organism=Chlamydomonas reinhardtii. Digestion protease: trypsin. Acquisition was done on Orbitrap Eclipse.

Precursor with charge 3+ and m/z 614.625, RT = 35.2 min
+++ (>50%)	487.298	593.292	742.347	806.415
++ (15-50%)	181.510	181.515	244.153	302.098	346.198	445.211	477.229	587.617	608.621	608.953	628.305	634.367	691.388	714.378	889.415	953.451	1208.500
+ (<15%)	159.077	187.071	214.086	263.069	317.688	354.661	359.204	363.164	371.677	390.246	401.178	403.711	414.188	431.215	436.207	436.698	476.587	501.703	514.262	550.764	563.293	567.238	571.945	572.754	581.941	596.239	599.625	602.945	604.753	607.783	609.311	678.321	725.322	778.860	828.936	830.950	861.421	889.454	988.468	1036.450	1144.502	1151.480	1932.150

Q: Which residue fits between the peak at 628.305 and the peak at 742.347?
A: A gap of 114.042 fits asparagine (N), residue mass 114.043.

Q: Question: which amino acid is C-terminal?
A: Residue: lysine (K).

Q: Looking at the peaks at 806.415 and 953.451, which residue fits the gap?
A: The spacing comes out at 147.036. That corresponds to methionine (M) with oxidation, residue mass 147.035.

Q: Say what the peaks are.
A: 244.153 (y4++), 263.069 (internal-M[+15.9949]D), 317.688 (y5++), 346.198 (y6++), 363.164 (b6-NH3++), 371.677 (b6++), 390.246 (y3), 401.178 (b3), 403.711 (y7++), 436.207 (b7-H2O++), 436.698 (b7-NH3++), 445.211 (b7++), 477.229 (y8++), 487.298 (y4), 514.262 (b4), 550.764 (y9++), 567.238 (b9-H2O++), 593.292 (parent-CH4SO+++), 596.239 (b10-NH3++), 604.753 (b10++), 607.783 (y10++), 608.621 (parent-H2O+++), 608.953 (parent-NH3+++), 628.305 (b5), 634.367 (y5), 691.388 (y6), 725.322 (b6-NH3), 742.347 (b6), 778.860 (y13++), 806.415 (y7), 861.421 (a7), 889.415 (b7), 889.454 (y8-CH4SO), 953.451 (y8), 1036.450 (b8), 1144.502 (b10-CH4SO), 1151.480 (b9), 1208.500 (b10)

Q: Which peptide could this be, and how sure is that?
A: ERDLNNFM[+15.9949]DGFPSRK
P(correct): 0.99

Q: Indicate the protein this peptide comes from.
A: Intraflagellar transport protein 74 (IFT74, Q6RCE1), residues 412 to 426.